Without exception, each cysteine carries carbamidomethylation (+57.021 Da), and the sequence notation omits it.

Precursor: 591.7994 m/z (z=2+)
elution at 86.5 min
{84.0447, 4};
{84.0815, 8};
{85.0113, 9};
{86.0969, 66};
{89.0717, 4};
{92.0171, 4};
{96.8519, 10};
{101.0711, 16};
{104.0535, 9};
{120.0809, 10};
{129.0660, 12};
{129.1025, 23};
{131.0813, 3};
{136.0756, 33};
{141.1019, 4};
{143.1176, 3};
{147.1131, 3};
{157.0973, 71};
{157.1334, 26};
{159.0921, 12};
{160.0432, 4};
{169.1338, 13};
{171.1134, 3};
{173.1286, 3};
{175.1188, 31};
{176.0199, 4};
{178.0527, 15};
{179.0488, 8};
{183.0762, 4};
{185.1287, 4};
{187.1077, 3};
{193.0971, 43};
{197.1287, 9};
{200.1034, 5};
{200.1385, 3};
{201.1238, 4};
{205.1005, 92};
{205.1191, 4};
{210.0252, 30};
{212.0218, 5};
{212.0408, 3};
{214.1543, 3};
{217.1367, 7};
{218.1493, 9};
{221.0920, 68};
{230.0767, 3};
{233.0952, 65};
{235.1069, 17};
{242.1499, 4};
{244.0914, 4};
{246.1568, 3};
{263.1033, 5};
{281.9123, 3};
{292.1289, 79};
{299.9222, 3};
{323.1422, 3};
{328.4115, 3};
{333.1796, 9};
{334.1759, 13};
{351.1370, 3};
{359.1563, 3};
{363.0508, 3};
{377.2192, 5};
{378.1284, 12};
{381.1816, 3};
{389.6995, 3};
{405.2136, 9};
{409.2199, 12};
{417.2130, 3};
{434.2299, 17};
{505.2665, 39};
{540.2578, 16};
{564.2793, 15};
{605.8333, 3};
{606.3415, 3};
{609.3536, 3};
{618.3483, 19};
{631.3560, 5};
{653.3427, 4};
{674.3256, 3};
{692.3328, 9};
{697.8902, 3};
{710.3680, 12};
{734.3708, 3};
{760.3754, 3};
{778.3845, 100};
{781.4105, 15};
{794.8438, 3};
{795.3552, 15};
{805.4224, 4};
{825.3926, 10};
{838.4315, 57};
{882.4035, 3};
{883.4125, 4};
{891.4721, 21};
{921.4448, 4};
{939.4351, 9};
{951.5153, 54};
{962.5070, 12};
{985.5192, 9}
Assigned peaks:
| m/z | ion |
|---|---|
| 175.1188 | y1+ |
| 246.1568 | y2+ |
| 778.3845 | y7+ |
| 389.6995 | y7++ |
| 891.4721 | y8+ |
| 962.5070 | y9+ |
| 221.0920 | b2+ |
| 292.1289 | b3+ |
| 405.2136 | b4+ |
| 417.2130 | y4-NH3+ |
| 760.3754 | y7-H2O+ |
| 381.1816 | y7-NH3++ |
| 193.0971 | a2+ |
| 377.2192 | a4+ |
| 86.0969 | imm(L/I) |
| 136.0756 | imm(Y) |
| 159.0921 | imm(W) |
Sequence: GYALWSATSAR
Estimated confidence: very high, 99%
PTMs: none; Chemical formula: C53H79N15O16; Mass error: +1.1 ppm; Bond coverage: 5 of 10; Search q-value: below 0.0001; Source protein: Probable chemotaxis transducer (PA2920, Q9HZS7); Protein positions: 124-134

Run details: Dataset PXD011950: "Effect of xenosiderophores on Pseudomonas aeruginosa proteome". The sample was taken from Pseudomonas aeruginosa PAO1. Sample details: strain: PAO1; material: cell lysate; medium: iron-starvation medium. Digested with trypsin. Tandem mass spectra were obtained on Q Exactive.